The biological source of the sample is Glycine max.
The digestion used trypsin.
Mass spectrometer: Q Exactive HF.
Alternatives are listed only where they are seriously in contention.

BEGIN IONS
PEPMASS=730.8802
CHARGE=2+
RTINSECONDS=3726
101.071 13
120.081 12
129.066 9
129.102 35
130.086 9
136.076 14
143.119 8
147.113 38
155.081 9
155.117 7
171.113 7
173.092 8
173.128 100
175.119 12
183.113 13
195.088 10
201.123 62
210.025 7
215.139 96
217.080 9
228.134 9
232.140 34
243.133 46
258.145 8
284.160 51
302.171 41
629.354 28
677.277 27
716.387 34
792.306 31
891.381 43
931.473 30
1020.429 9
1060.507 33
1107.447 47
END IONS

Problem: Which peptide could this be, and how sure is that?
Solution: SLTVESQSPSQGLK
How sure: very high, 99%

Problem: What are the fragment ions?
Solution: y1 at 147.11; y6 at 629.35; y7 at 716.39; y9 at 931.47; y10 at 1060.51; b2 at 201.12; b3 at 302.17; y1-H2O at 129.10; y1-NH3 at 130.09; b2-H2O at 183.11; b3-H2O at 284.16; a2 at 173.13; internal GL at 171.11; internal LT at 215.14; internal ES at 217.08; imm(Q) at 101.07